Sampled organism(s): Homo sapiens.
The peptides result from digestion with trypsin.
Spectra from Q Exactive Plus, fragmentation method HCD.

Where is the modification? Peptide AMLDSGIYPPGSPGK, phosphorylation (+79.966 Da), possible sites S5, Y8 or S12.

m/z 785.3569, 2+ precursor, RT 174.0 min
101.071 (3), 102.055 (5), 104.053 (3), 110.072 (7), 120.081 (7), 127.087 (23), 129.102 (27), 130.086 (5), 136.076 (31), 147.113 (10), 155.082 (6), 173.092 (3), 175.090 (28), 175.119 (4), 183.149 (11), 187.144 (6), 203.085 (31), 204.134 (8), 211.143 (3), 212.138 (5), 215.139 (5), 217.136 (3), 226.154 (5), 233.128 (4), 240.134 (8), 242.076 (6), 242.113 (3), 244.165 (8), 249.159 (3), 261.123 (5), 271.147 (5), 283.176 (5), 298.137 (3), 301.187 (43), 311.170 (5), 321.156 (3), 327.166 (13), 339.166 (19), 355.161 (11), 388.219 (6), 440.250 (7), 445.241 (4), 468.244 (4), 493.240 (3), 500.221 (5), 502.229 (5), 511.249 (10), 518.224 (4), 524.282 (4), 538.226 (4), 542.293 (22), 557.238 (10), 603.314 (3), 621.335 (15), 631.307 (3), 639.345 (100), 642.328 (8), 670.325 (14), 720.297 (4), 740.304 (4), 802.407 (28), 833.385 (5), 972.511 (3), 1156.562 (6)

The modification must be on S5, not on Y8, to fit y8 at 802.407 and y10 at 972.511. S5, not S12, is consistent with y6 at 542.293, y7 at 639.345 and y8 at 802.407. The site is S5, and the peptide is written AMLDS(ph)GIYPPGSPGK.

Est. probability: 99%
Ion assignments: y1 (147.113), y2 (204.134), y3 (301.187), y4 (388.219), y5 (445.241), y6 (542.293), y7 (639.345), y8 (802.407), y10 (972.511), b2 (203.085), y1-H2O (129.102), y1-NH3 (130.086), y3-H2O (283.176), y6-H2O (524.282), y7-H2O (621.335), y7-H2O++ (311.170), y12-H3PO4 (1156.562), b5-H3PO4 (500.221), b6-H3PO4 (557.238), b7-H3PO4 (670.325), b8-H3PO4 (833.385), a2 (175.090), PG-CO internal (127.087), PG internal (155.082), YP-CO internal (233.128), PGS internal (242.113), YP internal (261.123), PPGS internal (339.166), PPGSPG internal (493.240), imm(M) (104.053), imm(Y) (136.076)